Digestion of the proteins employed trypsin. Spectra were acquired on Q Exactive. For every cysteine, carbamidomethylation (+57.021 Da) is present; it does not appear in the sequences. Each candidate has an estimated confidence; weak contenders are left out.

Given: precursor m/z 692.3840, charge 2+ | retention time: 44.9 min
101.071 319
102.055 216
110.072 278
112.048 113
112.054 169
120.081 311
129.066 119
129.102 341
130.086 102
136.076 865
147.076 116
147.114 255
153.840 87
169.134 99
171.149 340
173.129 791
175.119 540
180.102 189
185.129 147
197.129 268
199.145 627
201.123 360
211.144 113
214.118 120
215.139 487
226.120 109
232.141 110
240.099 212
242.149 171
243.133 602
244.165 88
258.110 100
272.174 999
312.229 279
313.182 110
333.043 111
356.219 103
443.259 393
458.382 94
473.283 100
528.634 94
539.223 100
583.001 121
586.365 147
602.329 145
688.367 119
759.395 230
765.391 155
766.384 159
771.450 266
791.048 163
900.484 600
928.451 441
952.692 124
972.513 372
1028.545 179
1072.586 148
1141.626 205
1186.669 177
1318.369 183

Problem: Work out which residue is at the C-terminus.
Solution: Residue: arginine (R).

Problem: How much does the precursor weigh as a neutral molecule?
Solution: Computed: 1382.753 Da. Method: (m/z − 1.00728) × 2.

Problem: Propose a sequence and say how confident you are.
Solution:
* LELQENAINIAR, probability 99%

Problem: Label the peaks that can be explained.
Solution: y1 (175.119), y4 (473.283), y5 (586.365), y7 (771.450), y8 (900.484), y9 (1028.545), y10 (1141.626), b2 (243.133), b3 (356.219), a2 (215.139), immonium Q (101.071), immonium E (102.055)

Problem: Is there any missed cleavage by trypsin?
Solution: It has none.

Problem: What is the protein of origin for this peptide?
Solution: Flagellar MS-ring protein (fliF, S6A4N4, Treponema pedis), residues 539 to 550.

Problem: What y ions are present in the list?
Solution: y1, y4, y5, y7, y8, y9 and y10.